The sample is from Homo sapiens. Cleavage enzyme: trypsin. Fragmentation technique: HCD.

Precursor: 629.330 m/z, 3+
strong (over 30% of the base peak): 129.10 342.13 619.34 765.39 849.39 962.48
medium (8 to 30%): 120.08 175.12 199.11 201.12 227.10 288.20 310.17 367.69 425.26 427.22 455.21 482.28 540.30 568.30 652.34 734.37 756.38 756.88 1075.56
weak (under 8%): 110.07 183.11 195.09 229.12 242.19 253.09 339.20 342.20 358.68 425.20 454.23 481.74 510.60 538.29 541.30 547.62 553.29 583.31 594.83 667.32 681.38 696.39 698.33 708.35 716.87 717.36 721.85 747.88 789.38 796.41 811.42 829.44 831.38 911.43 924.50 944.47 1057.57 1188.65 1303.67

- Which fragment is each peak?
  619.34 y5, 342.13 internal-PEN[Deamidated], 765.39 y13++, 962.48 y8, 849.39 y7, 482.28 y4, 1075.56 y9, 734.37 y6, 201.12 a2, 455.21 internal-PEN[Deamidated]I, 310.17 y5++, 175.12 y1, 568.30 b10-NH3++, 756.88 y13-H2O++ isotope, 652.34 y11++, 227.10 internal-PE, 288.20 y2, 199.11 internal-PE-CO, 756.38 y13-H2O++, 425.26 y3, 367.69 y6++, 553.29 y14+++, 811.42 b7, 481.74 y8++, 110.07 Imm-H, 538.29 y9++, 229.12 b2, 1303.67 y11, 594.83 y10++, 342.20 internal-N[Deamidated]IL, 510.60 y13+++, 1188.65 y10, 583.31 b5, 698.33 b6, 716.87 y12++, 944.47 y8-H2O, 339.20 b3-H2O, 242.19 internal-LK, 924.50 b8, 195.09 internal-HG, 253.09 internal-DH, 681.38 internal-PEN[Deamidated]ILL, 425.20 y7++, 829.44 y14++, 708.35 y12-NH3++, 358.68 y6-H2O++, 831.38 y7-H2O

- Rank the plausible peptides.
  1. DLKPEN[Deamidated]ILLDDHGHIR (99%)